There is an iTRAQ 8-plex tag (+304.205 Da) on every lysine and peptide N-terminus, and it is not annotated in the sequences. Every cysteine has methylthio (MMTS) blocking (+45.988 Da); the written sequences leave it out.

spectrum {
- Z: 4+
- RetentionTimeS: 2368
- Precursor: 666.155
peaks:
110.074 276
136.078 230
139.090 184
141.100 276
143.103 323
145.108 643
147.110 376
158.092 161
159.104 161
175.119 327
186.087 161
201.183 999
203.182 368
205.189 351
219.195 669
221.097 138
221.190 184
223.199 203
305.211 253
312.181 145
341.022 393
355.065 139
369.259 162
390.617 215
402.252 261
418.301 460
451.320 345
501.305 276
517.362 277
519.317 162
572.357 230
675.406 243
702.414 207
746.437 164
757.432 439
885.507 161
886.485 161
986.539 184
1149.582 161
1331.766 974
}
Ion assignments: 175.119: y1 | 402.252: y3 | 501.305: y4 | 572.357: y5 | 757.432: y7 | 885.507: y8 | 986.539: y9 | 1149.582: y10 | 369.259: b1 2+ | 390.617: b2 3+ | 158.092: y1-NH3 | 136.078: imm. Y | 305.211: cleaved tag
Possible sequences: {"KKPFVYTQGQAVLNR": "very high, 99%"}
Modifications: only the fixed ones; Formula: C101[13C]21H201N32[15N]3O30; Monoisotopic mass: 2660.5894 Da; Explained intensity: 25%; Cleavages seen: 10 of 14; From protein: Aminopeptidase B (RNPEP, Q9H4A4); Residues: 162-176; Organism: Homo sapiens; Neutral mass: 2660.591 Da; Residues the ladder does not order: P3-V5, G9-Q10, L13-N14

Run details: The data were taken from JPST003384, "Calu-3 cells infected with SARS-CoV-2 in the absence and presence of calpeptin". Organism(s): Homo sapiens. Cell lysate proteins digested and fractionated (apparently cation exchange, CEX fractions); 85 min LC gradient on a TripleTOF 5600. Experimental condition: strain: Calu-3; material: cells. Proteins were proteolysed with trypsin. These spectra were measured on TripleTOF 5600.